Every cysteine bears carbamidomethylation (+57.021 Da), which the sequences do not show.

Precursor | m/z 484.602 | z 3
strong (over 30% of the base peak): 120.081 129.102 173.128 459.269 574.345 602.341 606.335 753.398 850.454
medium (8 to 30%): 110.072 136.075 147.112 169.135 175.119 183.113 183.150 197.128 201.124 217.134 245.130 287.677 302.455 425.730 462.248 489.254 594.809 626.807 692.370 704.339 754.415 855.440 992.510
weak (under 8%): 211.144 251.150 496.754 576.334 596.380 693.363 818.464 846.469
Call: FRQGIPFFGQVR
Confidence: very strong, 99%
Calculated monoisotopic mass: 1450.7834 Da
Matched intensity: 55%
Bond coverage: 6 of 11
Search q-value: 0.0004
Source protein: Alpha-2-macroglobulin (A2M, P01023)
Order not shown by the fragments: F1-G4, G9-V11
Fragment ions: 120.08 = F immonium, 606.34 = y5, 602.34 = b5, 459.27 = y4, 574.35 = a5, 753.40 = y6, 850.45 = y7, 489.25 = b4, 175.12 = y1, 245.13 = b4^2, 183.15 = internal-IP-28, 425.73 = y7^2, 846.47 = b7, 818.46 = a7, 211.14 = internal-IP

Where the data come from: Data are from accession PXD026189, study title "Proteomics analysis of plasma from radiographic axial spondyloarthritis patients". The origin of the sample is Homo sapiens. Plasma depleted of six abundant proteins (Hu6 affinity cartridge), short SDS-PAGE migration, single band excised, trypsin digestion, label-free LC-MS/MS on Q Exactive HF. Conditions of this sample: material: depleted plasma; time: baseline; treatment: none (pre-treatment); clinical group: axial spondyloarthritis, non-responder. Enzymatic digestion was performed using trypsin. Analysis was carried out on Q Exactive HF.